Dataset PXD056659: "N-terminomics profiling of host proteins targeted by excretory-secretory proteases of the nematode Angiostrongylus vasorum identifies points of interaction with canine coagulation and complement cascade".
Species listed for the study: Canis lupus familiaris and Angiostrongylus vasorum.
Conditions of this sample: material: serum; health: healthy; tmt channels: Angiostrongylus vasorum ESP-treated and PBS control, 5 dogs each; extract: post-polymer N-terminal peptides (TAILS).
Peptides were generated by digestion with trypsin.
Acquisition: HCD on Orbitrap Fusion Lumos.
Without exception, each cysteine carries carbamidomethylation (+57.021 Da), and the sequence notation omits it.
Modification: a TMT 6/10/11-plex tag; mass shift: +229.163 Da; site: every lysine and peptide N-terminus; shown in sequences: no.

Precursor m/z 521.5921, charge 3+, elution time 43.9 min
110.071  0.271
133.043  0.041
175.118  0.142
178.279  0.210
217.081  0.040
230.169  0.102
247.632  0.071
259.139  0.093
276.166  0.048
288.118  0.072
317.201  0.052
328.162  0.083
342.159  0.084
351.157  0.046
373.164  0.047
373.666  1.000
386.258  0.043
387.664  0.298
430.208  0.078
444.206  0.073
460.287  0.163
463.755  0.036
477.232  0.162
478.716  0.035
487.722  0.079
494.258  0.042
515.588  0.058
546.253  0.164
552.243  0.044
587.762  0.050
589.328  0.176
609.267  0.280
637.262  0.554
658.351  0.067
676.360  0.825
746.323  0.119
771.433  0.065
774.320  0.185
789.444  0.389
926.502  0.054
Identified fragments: {"175.12": "y1", "276.17": "y2", "460.29": "y4", "589.33": "y5", "676.36": "y6", "789.44": "y7", "926.50": "y8", "463.76": "y8++", "317.20": "b1", "477.23": "b2", "637.26": "b3", "774.32": "b4", "387.66": "b4++", "444.21": "b5++", "487.72": "b6++", "552.24": "b7++", "587.76": "b8++", "259.14": "y2-NH3", "658.35": "y6-H2O", "771.43": "y7-H2O", "478.72": "b6-H2O++", "609.27": "a3", "746.32": "a4", "515.59": "prec-H2O+++", "217.08": "internal-SE", "288.12": "internal-SEA", "110.07": "imm. H", "133.04": "imm. C(cam)", "230.17": "tag ion"}
Interpretation: SCCHLSEALTR [near certain]
Modifications: only the fixed ones
Error: +0.1 ppm
Backbone bonds with an ion: 10 of 10
From protein: Complement C3 (LOC484960, A0A8C0P4C6)
Termini: one end was not made by the enzyme